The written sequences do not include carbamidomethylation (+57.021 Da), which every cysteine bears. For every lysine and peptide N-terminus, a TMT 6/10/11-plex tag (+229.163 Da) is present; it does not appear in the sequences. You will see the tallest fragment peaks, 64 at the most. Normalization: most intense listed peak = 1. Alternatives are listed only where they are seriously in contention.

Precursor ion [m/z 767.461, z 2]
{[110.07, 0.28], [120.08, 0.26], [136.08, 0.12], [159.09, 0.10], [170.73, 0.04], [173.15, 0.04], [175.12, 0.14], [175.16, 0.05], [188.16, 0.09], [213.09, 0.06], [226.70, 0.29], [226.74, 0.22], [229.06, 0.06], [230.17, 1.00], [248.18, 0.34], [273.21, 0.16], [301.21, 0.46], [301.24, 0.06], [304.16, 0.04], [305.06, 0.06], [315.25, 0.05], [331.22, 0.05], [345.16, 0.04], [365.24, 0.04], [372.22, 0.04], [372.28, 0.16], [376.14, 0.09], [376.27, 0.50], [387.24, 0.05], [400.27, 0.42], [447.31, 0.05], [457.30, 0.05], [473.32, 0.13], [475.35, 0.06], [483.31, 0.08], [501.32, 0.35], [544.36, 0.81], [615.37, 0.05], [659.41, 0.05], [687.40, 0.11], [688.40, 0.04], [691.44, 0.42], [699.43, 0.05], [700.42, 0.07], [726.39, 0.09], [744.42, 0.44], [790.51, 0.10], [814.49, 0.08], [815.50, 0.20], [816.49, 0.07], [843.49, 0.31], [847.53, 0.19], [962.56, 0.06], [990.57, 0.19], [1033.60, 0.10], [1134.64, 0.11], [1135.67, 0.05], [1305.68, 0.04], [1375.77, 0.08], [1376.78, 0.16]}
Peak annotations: 376.27 (y1) | 447.31 (y2) | 544.36 (y3) | 691.44 (y4) | 790.51 (y5) | 847.53 (y6) | 1033.60 (y7) | 1134.64 (y8) | 301.21 (b1) | 400.27 (b2) | 501.32 (b3) | 687.40 (b4) | 744.42 (b5) | 843.49 (b6) | 990.57 (b7) | 387.24 (y5-NH3²⁺) | 483.31 (b3-H2O) | 273.21 (a1) | 372.28 (a2) | 473.32 (a3) | 659.41 (a4) | 815.50 (a6) | 962.56 (a7) | 304.16 (int(GVF)) | 345.16 (int(TWG)) | 120.08 (Imm-F) | 159.09 (Imm-W) | 230.17 (whole tag) | 688.40 (b4+i) | 816.49 (a6+i)
Proposed peptide: AVTWGVFPAK (confidence 99%)
Modifications: only the fixed ones
Chemical formula: C69[13C]8H118N14[15N]2O16
Backbone bonds with an ion: 9 of 9
Observed mass: 1532.907 Da
Termini: one end was not made by the enzyme

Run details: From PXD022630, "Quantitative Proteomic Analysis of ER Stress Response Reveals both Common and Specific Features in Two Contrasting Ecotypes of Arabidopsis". The biological material was derived from Arabidopsis thaliana. Recorded for this sample: material: whole seedlings. The peptides result from digestion with trypsin. Note that the data were acquired on Q Exactive with HCD fragmentation.